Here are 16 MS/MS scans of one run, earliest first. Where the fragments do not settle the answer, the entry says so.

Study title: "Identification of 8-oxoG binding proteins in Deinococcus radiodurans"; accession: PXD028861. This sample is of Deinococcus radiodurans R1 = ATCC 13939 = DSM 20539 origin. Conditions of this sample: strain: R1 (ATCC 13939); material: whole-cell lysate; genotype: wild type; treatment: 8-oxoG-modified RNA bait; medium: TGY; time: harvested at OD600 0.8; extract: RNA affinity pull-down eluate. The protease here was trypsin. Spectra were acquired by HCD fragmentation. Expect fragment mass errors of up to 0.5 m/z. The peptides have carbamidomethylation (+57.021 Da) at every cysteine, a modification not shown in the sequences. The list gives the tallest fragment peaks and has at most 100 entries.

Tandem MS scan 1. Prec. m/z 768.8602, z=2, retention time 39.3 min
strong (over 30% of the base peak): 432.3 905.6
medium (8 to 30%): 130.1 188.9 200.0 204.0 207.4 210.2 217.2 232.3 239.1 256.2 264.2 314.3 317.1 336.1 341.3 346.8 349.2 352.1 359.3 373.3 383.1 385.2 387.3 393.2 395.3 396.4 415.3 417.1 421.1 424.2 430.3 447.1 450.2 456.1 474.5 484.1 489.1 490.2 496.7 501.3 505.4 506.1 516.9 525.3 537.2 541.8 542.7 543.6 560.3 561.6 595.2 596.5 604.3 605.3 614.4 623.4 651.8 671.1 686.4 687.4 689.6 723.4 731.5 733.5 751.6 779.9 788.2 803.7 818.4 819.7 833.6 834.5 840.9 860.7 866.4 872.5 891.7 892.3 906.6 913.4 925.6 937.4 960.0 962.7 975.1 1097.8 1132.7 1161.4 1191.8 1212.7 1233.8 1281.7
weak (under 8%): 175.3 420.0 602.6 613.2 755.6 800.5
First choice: TDSTNLSSEAVN[+0.9840]AAR - near certain, 98%
Source protein: DNA topoisomerase 1 (topA, Q9RUL0); Organism: Deinococcus radiodurans
Annotated peaks: 175.3 is y1, 217.2 is b2, 317.1 is y3, 415.3 is y4-NH3, 432.3 is y4, 602.6 is y6, 604.3 is a6, 614.4 is b6-H2O, 731.5 is y7, 800.5 is y8-H2O, 818.4 is y8, 905.6 is y9, 906.6 is y9+i, 1132.7 is y11, 1233.8 is y12

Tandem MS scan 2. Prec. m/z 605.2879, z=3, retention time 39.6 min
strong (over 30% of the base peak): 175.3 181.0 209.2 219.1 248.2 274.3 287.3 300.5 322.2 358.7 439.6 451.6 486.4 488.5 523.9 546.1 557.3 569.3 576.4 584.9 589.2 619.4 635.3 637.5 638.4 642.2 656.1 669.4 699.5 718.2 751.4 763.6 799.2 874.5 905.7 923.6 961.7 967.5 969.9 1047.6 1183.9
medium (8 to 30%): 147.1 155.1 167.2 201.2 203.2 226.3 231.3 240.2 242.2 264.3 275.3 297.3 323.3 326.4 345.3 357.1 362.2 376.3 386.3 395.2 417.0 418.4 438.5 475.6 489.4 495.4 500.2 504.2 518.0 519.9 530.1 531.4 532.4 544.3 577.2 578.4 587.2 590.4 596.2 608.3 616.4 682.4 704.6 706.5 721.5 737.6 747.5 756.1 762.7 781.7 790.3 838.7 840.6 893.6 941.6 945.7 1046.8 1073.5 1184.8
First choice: AHLESVNN[+0.9840]GQGAM[+15.9949]VDVR - very likely, 90% / AHLESVNNGQ[+0.9840]GAM[+15.9949]VDVR - long shot, 5%
Source protein: Thiosulfate sulfurtransferase (DR_0217, Q9RXT9); Organism: Deinococcus radiodurans
Annotated peaks (top candidate): 175.3 is y1, 209.2 is b2, 226.3 is b4^2, 274.3 is y2, 322.2 is b3, 376.3 is b7^2, 451.6 is b4, 488.5 is y4, 635.3 is y5, 637.5 is b6, 682.4 is y13^2, 704.6 is b14-H2O^2, 706.5 is y6, 751.4 is b7, 763.6 is y7, 923.6 is b9

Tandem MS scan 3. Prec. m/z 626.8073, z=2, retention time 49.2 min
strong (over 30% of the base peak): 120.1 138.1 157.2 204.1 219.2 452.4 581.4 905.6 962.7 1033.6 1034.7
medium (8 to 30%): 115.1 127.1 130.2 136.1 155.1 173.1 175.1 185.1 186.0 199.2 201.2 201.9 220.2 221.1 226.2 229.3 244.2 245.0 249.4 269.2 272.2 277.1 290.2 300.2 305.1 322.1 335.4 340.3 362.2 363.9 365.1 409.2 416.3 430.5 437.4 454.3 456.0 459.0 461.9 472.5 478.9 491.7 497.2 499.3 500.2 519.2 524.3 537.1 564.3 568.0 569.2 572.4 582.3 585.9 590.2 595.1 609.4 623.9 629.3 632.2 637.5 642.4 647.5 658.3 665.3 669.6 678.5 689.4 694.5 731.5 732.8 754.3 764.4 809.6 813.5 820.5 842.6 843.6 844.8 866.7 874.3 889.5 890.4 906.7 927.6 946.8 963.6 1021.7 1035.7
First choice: AM[+15.9949]AGPNIEFTGK picked at isotope +1 - near certain, 99%
Source protein: First mannosyl transferase (DR_A0040, Q9RZB4); Organism: Deinococcus radiodurans
Annotated peaks: 120.1 is F immonium, 130.2 is y1-NH3, 201.2 is b2-H2O, 204.1 is y2, 219.2 is b2, 272.2 is b3-H2O, 290.2 is b3, 416.3 is a5, 452.4 is y4, 581.4 is y5, 582.3 is y5+i, 694.5 is y6, 905.6 is y8, 906.7 is y8+i, 962.7 is y9, 963.6 is y9+i, 1033.6 is y10, 1034.7 is y10+i

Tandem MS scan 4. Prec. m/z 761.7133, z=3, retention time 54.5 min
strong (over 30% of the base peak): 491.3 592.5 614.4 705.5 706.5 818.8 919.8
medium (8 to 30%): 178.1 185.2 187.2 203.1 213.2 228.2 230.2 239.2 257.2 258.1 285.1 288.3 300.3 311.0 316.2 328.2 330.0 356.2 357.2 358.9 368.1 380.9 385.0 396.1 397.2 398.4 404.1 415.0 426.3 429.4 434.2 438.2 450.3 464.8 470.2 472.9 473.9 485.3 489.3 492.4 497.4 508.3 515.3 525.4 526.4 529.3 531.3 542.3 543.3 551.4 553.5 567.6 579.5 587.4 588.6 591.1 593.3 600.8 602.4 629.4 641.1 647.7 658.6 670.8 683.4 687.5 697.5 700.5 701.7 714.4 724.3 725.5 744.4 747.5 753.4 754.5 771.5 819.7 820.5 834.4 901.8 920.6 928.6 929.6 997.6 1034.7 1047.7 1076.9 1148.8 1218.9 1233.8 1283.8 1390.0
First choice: AANASQASSSASTTQTILTGGTTR picked at isotope +1 - near certain, 99%
Source protein: MurNAc-LAA domain-containing protein (DR_1469, Q9RUC0); Organism: Deinococcus radiodurans
Annotated peaks: 239.2 is b3-H2O, 257.2 is b3, 300.3 is a4, 328.2 is b4, 397.2 is b5-H2O, 491.3 is y5, 492.4 is y5+i, 525.4 is b6-H2O, 592.5 is y6, 593.3 is y6+i, 614.4 is b7, 683.4 is b8-H2O, 687.5 is y7-H2O, 705.5 is y7, 706.5 is y7+i, 818.8 is y8, 819.7 is y8+i, 919.8 is y9, 920.6 is y9+i, 1047.7 is y10, 1148.8 is y11

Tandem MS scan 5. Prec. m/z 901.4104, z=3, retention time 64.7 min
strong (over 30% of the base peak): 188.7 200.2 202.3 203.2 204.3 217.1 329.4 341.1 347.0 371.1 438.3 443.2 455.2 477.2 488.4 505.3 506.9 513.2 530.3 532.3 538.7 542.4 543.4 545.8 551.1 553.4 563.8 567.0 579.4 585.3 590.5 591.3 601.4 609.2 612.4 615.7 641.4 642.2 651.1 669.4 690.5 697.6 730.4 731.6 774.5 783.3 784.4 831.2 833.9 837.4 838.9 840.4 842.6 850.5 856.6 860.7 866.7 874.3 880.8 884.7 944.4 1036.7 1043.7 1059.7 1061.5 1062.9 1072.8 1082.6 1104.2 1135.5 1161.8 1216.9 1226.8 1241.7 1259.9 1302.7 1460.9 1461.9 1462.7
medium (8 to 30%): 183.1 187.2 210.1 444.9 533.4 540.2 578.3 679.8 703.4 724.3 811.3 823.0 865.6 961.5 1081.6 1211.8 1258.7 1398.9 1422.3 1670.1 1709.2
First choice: DM[+15.9949]FGAAQNTTSTPSDVTTYGADLHGK picked at isotope +1 - likely, 65%
Annotated peaks: 187.2 is y2-NH3, 578.3 is y17-H2O^3, 697.6 is y7, 860.7 is y8, 961.5 is y9, 1062.9 is y10, 1082.6 is y21^2, 1161.8 is y11, 1241.7 is b12, 1258.7 is y12-H2O, 1460.9 is y14, 1461.9 is y14+i

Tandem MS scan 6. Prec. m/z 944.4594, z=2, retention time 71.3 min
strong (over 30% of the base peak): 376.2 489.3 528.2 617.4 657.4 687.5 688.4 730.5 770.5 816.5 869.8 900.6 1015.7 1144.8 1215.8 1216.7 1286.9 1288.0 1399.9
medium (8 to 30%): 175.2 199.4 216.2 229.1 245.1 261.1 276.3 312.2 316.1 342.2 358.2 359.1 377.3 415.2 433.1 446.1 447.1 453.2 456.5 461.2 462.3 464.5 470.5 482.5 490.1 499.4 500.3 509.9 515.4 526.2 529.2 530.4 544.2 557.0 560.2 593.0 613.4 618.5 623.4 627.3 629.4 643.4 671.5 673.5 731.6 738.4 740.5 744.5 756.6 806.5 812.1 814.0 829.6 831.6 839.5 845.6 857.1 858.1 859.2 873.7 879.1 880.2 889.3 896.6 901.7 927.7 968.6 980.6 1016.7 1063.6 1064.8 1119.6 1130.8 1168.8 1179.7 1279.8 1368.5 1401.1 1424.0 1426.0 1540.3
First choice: MEDILAAEAQEPQSVTR - near certain, 99%
Source protein: Small ribosomal subunit protein bS1 (DR_1983, Q9RSY6); Organism: Deinococcus radiodurans; Termini: one end was not made by the enzyme
Annotated peaks: 175.2 is y1, 261.1 is b2, 276.3 is y2, 358.2 is b3-H2O, 376.2 is b3, 377.3 is b3+i, 489.3 is b4, 490.1 is b4+i, 673.5 is b6, 687.5 is y6, 688.4 is y6+i, 744.5 is b7, 816.5 is y7, 873.7 is b8, 879.1 is y16^2, 1015.7 is y9, 1016.7 is y9+i, 1144.8 is y10, 1215.8 is y11, 1216.7 is y11+i, 1286.9 is y12, 1288.0 is y12+i, 1399.9 is y13, 1401.1 is y13+i

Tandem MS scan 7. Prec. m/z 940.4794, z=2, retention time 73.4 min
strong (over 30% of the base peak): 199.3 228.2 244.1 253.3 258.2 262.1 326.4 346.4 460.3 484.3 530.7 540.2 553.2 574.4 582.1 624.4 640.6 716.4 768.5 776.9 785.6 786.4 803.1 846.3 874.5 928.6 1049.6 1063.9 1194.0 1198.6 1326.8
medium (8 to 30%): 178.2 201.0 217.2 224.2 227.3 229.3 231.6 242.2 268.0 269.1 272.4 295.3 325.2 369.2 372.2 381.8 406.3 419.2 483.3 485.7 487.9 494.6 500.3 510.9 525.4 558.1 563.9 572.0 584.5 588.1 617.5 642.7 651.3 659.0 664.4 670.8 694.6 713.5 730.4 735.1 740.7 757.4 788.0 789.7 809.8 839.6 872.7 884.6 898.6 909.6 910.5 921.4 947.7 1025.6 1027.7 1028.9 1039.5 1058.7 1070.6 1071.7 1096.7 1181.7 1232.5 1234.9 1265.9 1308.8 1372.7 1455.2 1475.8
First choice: VEVPGAGAQAAPDWQLNR picked at isotope +1 - near certain, 99%
Source protein: Phosphatidate phosphatase APP1 catalytic domain-containing protein (DR_A0358, Q9RYG0); Organism: Deinococcus radiodurans
Annotated peaks: 525.4 is a6, 553.2 is b6, 716.4 is y5, 776.9 is y15^2, 910.5 is y7-H2O, 928.6 is y7, 1070.6 is y9, 1071.7 is y9+i, 1181.7 is y10-NH3, 1198.6 is y10, 1326.8 is y12

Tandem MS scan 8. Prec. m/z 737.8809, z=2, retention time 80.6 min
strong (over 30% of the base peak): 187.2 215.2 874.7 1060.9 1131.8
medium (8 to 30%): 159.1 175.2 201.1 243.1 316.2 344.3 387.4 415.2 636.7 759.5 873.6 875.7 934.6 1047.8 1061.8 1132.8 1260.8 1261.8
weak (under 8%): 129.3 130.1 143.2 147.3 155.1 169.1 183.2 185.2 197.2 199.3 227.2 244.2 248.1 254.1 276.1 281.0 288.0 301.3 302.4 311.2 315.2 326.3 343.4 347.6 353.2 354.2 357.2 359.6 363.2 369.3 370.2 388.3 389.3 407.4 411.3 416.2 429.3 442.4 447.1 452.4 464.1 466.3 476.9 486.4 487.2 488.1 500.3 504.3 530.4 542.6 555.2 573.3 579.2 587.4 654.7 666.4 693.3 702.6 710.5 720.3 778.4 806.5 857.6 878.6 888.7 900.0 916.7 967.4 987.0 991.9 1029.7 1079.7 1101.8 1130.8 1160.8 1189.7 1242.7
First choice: TLEAWN[+0.9840]GDTVLVR - near certain, 99%
Source protein: Ribonuclease R (rnr, Q9RXG0); Organism: Deinococcus radiodurans
Annotated peaks: 159.1 is W immonium, 175.2 is y1, 187.2 is a2, 197.2 is b2-H2O, 215.2 is b2, 316.2 is a3, 326.3 is b3-H2O, 344.3 is b3, 387.4 is y3, 415.2 is b4, 416.2 is b4+i, 486.4 is y4, 573.3 is a5, 587.4 is y5, 702.6 is y6, 759.5 is y7, 857.6 is y8-NH3, 874.7 is y8, 875.7 is y8+i, 1060.9 is y9, 1061.8 is y9+i, 1131.8 is y10, 1132.8 is y10+i, 1242.7 is y11-H2O, 1260.8 is y11, 1261.8 is y11+i

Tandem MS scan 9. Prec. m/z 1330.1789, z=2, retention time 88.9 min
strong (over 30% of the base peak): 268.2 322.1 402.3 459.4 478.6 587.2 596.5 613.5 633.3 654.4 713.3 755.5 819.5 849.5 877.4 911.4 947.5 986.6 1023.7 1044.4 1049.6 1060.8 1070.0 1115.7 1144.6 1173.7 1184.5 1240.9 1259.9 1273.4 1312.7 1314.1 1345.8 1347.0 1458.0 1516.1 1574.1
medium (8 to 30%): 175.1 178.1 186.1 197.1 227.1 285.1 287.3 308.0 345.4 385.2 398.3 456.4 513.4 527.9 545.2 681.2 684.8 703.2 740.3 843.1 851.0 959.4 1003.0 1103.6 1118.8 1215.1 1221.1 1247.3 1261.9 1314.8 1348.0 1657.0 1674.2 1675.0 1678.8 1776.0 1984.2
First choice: GQVSPTADQTTGAVSPLTAAAFGQNLR picked at isotope +1 - very likely, 90%
Source protein: peptidylprolyl isomerase (DR_0071, Q9RY79); Organism: Deinococcus radiodurans
Annotated peaks: 175.1 is y1, 186.1 is b2, 268.2 is b3-NH3, 285.1 is b3, 385.2 is y3-NH3, 402.3 is y3, 513.4 is y4-NH3, 587.2 is y5, 947.5 is y9, 1345.8 is y13, 1347.0 is y13+i, 1516.1 is y15, 1657.0 is y17-NH3, 1674.2 is y17, 1675.0 is y17+i

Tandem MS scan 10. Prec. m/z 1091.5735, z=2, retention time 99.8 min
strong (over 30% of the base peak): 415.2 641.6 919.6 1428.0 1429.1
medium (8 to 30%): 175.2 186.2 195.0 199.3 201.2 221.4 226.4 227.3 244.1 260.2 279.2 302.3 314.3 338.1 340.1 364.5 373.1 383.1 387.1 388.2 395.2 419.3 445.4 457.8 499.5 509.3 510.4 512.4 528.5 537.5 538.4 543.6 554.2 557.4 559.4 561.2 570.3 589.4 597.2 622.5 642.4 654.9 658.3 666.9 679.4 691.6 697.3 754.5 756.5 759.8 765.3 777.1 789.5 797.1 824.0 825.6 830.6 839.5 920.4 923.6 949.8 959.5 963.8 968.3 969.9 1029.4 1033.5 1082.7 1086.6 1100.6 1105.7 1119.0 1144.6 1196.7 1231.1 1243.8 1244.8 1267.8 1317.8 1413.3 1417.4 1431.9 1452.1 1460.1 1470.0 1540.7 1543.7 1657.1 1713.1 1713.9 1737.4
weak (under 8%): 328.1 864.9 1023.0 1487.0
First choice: IILEGDIPSPINPPSGCVFR picked at isotope +1 - near certain, 99%
Source protein: Peptide ABC transporter, ATP-binding protein (DR_1567, Q9RU28); Organism: Deinococcus radiodurans
Annotated peaks: 175.2 is y1, 199.3 is a2, 227.3 is b2, 622.5 is y11^2, 641.6 is b6, 642.4 is b6+i, 754.5 is b7, 919.6 is y8, 920.4 is y8+i, 1033.5 is y9, 1243.8 is y11, 1428.0 is y13, 1429.1 is y13+i, 1713.1 is y16

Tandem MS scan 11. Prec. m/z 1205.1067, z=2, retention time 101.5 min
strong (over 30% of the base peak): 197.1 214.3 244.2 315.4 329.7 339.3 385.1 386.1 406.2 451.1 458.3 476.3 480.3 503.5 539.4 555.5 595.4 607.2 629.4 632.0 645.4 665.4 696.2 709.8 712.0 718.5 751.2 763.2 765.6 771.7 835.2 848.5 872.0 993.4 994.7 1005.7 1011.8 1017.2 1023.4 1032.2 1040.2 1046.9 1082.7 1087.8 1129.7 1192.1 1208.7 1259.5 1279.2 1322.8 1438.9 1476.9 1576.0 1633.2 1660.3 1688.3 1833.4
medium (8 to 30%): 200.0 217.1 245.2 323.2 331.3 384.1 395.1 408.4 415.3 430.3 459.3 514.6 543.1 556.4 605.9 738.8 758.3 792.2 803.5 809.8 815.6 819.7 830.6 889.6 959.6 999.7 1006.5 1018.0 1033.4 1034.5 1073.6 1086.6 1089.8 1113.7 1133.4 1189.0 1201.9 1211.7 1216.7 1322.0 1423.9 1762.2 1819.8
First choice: M[+15.9949]IESGLEGVEFIAGNTDAQVLAK picked at isotope +1 - likely, 70%
Annotated peaks: 331.3 is y3, 430.3 is y4, 629.4 is y6 or b6-H2O, 815.6 is b8-H2O, 959.6 is y9, 999.7 is y10-NH3, 1087.8 is y11, 1208.7 is b11, 1322.0 is b12, 1476.9 is y14, 1576.0 is y15, 1633.2 is y16, 1762.2 is y17

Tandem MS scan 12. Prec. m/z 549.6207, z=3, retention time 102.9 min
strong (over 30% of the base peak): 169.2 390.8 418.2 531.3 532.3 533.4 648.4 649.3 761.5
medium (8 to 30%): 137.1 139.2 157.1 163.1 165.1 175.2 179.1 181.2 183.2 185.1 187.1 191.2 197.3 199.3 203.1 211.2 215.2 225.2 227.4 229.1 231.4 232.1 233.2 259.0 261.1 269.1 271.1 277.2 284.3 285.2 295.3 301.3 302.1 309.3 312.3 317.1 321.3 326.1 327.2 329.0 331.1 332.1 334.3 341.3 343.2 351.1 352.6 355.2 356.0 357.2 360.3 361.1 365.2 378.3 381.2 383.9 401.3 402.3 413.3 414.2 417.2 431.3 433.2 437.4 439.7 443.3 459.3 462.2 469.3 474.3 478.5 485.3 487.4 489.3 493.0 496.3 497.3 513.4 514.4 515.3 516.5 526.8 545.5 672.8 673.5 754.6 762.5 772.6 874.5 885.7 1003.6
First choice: FLVSPVEILDDGEGR picked at isotope +1 - near certain, 99%
Source protein: Ferredoxin/ferredoxin--NADP reductase, putative (DR_0496, Q9RX19); Organism: Deinococcus radiodurans
Annotated peaks: 175.2 is y1, 232.1 is y2, 233.2 is a2, 261.1 is b2, 360.3 is b3, 418.2 is y4, 533.4 is y5, 648.4 is y6, 649.3 is y6+i, 761.5 is y7, 762.5 is y7+i, 772.6 is b7, 874.5 is y8, 885.7 is b8, 1003.6 is y9

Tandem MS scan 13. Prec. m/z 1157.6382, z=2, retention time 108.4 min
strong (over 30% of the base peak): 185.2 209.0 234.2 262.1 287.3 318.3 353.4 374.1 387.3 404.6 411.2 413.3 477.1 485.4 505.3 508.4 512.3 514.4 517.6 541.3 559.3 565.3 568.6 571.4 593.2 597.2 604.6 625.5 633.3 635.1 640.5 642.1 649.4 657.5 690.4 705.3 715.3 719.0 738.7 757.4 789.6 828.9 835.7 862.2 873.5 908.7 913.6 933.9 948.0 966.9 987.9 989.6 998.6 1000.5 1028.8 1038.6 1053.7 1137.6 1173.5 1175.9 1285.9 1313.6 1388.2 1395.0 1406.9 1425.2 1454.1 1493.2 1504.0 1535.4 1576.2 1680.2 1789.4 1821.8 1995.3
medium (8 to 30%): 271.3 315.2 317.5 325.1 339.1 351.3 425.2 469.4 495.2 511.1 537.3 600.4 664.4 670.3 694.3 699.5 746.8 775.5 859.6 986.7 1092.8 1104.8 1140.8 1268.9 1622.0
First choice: unknown

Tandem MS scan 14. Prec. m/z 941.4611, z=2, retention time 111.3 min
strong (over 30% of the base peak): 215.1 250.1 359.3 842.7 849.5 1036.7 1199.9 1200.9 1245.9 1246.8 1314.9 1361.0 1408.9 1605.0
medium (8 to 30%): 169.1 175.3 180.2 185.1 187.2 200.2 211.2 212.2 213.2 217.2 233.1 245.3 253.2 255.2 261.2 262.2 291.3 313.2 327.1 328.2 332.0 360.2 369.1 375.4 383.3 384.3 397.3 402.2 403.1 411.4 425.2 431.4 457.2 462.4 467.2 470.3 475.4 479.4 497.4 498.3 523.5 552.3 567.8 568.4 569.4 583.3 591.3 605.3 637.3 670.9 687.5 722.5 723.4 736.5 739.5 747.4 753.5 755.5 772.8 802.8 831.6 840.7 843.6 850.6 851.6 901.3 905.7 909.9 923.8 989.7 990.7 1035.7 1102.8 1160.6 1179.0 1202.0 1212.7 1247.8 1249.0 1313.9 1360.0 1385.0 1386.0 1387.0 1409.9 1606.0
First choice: NYPFNPLWIMSQSGAR picked at isotope +1 - likely, 70%
Annotated peaks: 175.3 is y1, 250.1 is a2, 261.2 is b2-NH3, 375.4 is b3, 605.3 is y6, 736.5 is y7, 802.8 is y14^2, 831.6 is y8-H2O, 849.5 is y8, 850.6 is y8+i, 1035.7 is y9, 1245.9 is y11, 1360.0 is y12

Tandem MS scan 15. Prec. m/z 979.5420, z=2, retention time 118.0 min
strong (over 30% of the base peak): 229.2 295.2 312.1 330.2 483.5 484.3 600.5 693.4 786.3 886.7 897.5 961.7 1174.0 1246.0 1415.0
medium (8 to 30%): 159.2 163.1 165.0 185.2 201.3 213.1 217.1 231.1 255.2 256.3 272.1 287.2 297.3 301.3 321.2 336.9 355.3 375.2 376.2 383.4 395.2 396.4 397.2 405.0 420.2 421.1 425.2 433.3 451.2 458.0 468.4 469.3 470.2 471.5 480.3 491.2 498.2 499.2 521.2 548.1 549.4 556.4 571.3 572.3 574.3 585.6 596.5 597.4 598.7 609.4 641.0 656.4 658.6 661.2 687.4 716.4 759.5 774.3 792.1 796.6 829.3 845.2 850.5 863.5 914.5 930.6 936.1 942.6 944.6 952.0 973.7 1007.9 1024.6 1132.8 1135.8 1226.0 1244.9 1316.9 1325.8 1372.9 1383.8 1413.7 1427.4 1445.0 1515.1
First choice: DLTLAQAAYLTSLIPNPR picked at isotope +1 - near certain, 99%
Source protein: peptidoglycan glycosyltransferase (DR_1417, Q9RUG9); Organism: Deinococcus radiodurans
Annotated peaks: 201.3 is a2, 229.2 is b2, 312.1 is b3-H2O, 330.2 is b3, 425.2 is b4-H2O, 483.5 is y4, 484.3 is y4+i, 596.5 is y5, 597.4 is y5+i, 658.6 is y12^2, 796.6 is y7, 897.5 is y8, 930.6 is b9-NH3, 1174.0 is y10, 1244.9 is y11, 1515.1 is y14

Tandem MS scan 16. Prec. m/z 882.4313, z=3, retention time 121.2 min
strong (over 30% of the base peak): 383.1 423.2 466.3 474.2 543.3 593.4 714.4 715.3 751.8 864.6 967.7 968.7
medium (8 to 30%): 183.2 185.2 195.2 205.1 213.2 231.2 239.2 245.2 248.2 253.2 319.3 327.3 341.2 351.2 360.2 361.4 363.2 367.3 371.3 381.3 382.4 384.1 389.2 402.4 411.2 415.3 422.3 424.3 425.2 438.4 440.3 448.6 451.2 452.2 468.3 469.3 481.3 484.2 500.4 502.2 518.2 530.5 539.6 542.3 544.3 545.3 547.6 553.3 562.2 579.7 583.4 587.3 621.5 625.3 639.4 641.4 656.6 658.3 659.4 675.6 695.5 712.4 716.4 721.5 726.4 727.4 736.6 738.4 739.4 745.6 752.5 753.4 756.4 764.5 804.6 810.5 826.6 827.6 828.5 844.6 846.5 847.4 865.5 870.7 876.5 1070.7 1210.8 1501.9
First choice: DDENIASVLSVSGFDQPGSFIFATK picked at isotope +1 - near certain, 99%
Source protein: DNA gyrase subunit A (gyrA, Q9RT53); Organism: Deinococcus radiodurans
Annotated peaks: 213.2 is b2-H2O, 231.2 is b2, 248.2 is y2, 319.3 is y3, 360.2 is b3, 466.3 is y4, 474.2 is b4, 587.3 is b5, 658.3 is b6, 726.4 is y6, 727.4 is b7-H2O, 751.8 is y14^2, 844.6 is y16^2 or b8, 870.7 is y8, 876.5 is prec-H2O^3, 967.7 is y9, 968.7 is y9+i, 1210.8 is y11, 1501.9 is y14